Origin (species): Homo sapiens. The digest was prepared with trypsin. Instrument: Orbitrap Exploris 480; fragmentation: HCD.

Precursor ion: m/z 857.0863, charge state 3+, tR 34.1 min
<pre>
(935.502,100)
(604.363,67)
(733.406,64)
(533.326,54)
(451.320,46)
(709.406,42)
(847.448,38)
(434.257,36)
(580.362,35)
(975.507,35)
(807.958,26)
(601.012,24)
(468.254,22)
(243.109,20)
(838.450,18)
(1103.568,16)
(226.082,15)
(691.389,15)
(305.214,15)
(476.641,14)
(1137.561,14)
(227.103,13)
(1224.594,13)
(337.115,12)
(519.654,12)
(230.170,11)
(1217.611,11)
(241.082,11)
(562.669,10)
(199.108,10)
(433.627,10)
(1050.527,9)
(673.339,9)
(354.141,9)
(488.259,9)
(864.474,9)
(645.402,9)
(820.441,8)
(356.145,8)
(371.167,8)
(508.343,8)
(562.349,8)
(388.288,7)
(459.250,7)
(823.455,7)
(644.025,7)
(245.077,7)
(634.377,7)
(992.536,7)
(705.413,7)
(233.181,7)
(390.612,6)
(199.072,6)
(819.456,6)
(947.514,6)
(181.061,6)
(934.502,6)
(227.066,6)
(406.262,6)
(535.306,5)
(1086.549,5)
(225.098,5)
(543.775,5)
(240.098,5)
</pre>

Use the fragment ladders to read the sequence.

Converting the precursor at m/z 857.0863 (3+) to neutral mass gives 2568.237 Da.

y series from the C-terminal end, starting value H2O + H+ (19.018):
y1 451.320: +432.302 = K(+304.21)
y2 580.362: +129.042 = E
y3 709.406: +129.044 = E
y4 838.450: +129.044 = E
y5 935.502: +97.052 = P
y6 1050.527: +115.025 = D
y7 1137.561: +87.034 = S
y8 1224.594: +87.033 = S
Step from the final y ion to the whole peptide (MH+): 1344.65 = a gap (residues unknown)

b fragments, read from the N-terminus, starting with one proton (1.007):
b1 434.257: +433.250 = E with the terminal +304.21
b2 533.326: +99.069 = V
b3 604.363: +71.037 = A
b4 733.406: +129.043 = E
b5 847.448: +114.042 = N
b6 975.507: +128.059 = Q
b7 1103.568: +128.061 = Q
b8 1217.611: +114.043 = N

The complement of y 1224.594 lies 128.05 from b 1217.611: Q

(tmtpro)-EVAENQQNQSSDPEEEK(tmtpro), calculated mass 2568.244 Da, is the peptide that was matched.

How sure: 99%
Matched peaks: 199.11 (int. PE-CO) | 227.10 (int. PE) | 243.11 (int. NQ) | 305.21 (cleaved tag) | 356.15 (int. PEE) | 371.17 (int. NQQ) | 406.26 (a1) | 434.26 (b1) | 451.32 (y1) | 459.25 (y5-H2O++) | 468.25 (y5++) | 533.33 (b2) | 562.35 (y2-H2O) | 580.36 (y2) | 604.36 (b3) | 691.39 (y3-H2O) | 705.41 (a4) | 709.41 (y3) | 733.41 (b4) | 819.46 (a5) | 820.44 (y4-H2O) | 838.45 (y4) | 847.45 (b5) | 935.50 (y5) | 947.51 (a6) | 975.51 (b6) | 1050.53 (y6) | 1086.55 (b7-NH3) | 1103.57 (b7) | 1137.56 (y7) | 1217.61 (b8) | 1224.59 (y8)